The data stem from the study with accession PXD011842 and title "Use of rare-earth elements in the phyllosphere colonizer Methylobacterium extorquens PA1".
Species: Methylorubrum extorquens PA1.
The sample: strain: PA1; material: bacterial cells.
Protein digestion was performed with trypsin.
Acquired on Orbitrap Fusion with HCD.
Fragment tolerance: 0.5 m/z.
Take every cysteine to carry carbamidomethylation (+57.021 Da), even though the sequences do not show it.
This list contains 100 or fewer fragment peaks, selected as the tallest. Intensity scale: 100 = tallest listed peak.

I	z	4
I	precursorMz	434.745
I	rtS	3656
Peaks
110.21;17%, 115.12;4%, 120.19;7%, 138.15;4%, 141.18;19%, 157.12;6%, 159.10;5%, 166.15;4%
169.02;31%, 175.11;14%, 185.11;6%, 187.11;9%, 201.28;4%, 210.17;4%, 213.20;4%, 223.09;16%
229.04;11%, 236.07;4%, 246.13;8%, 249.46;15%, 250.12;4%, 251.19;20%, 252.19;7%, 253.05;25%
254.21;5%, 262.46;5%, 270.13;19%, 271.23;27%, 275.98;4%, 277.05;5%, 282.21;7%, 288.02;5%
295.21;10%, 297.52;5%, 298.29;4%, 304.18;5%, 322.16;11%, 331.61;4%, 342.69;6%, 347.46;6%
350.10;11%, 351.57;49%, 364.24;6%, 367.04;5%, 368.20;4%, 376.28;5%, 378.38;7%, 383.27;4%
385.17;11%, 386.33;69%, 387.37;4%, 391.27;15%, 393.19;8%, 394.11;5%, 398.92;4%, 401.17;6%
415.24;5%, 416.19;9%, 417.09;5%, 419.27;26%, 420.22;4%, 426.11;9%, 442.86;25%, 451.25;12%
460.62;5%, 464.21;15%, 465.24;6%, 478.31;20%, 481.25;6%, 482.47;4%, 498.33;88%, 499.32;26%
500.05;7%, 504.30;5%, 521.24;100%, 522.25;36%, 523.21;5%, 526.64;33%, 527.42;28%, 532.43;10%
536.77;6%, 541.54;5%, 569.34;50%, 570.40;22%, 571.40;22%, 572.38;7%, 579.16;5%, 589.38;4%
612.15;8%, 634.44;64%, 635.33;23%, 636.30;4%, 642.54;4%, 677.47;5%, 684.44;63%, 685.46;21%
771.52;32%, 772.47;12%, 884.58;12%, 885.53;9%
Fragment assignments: 175.11: y1 +R, 246.13: y2 +A, 393.19: y3 +F, 464.21: y4 +A, 521.24: y5 +G, 634.44: y6 +I, 771.52: y7 +H, 386.33: y7++, 884.58: y8 +L, 442.86: y8++, 478.31: y9++ +A, 526.64: y10++ +P, 351.57: y10+++, 677.47: y13++ +DAD, 270.13: b2 +IR, 383.27: b3 +L, 498.33: b4 +D, 569.34: b5 +A, 684.44: b6 +D, 391.27: b7++ +P, 110.21: imm(H), 120.19: imm(F), 465.24: y4 isotope, 499.32: b4 isotope, 522.25: y5 isotope, 570.40: b5 isotope, 635.33: y6 isotope, 685.46: b6 isotope, 772.47: y7 isotope
Suggested sequence: IRLDADPALHIGAFAR
Confidence: 0.99
PTMs: none
Monoisotopic mass: 1734.9529 Da
Explained intensity: 59%
Bonds covered: 14 of 15
Observed mass: 1734.951 Da